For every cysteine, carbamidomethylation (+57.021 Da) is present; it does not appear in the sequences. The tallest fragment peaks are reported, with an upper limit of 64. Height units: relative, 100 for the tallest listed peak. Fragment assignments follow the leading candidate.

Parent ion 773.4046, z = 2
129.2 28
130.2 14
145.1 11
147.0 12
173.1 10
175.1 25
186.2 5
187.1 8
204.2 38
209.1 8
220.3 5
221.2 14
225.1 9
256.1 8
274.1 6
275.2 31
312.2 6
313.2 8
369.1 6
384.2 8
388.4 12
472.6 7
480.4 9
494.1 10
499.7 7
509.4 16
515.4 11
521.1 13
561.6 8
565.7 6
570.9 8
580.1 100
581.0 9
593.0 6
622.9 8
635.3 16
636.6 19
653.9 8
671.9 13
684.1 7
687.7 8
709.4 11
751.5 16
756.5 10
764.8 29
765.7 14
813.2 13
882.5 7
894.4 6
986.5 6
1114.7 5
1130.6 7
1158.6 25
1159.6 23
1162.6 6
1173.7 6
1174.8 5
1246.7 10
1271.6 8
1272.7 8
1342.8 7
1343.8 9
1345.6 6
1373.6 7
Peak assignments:
147.0  y1
204.2  y2
275.2  y3
388.4  y4
1173.7  y10
1272.7  y11
1373.6  y12
173.1  b2
274.1  b3
882.5  b8
515.4  b9 2+
1158.6  b10
580.1  b10 2+
1271.6  b11
1342.8  b12
671.9  b12 2+
129.2  y1-H2O
186.2  y2-H2O
187.1  y2-NH3
256.1  b3-H2O
145.1  a2
1130.6  a10
1159.6  b10 M+1
1174.8  y10 M+1
Sequence: TATVHRDTFEIAGK
Match probability: 99%
Not ruled out: -
Modified residues: none
Calculated mass: 1544.7947 Da
Bond coverage: 9 of 13
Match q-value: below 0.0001
Precursor neutral mass: 1544.795 Da

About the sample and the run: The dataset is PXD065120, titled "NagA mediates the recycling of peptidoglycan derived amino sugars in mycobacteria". Sample from Mycolicibacterium smegmatis. The sample: material: whole cells; medium: Middlebrook 7H9; time: mid-exponential phase (OD600 0.8); genotype: wild type. The sample was digested using trypsin. Analysis was carried out on Orbitrap Fusion. Fragments were measured at unit resolution, so match them within 0.5 m/z.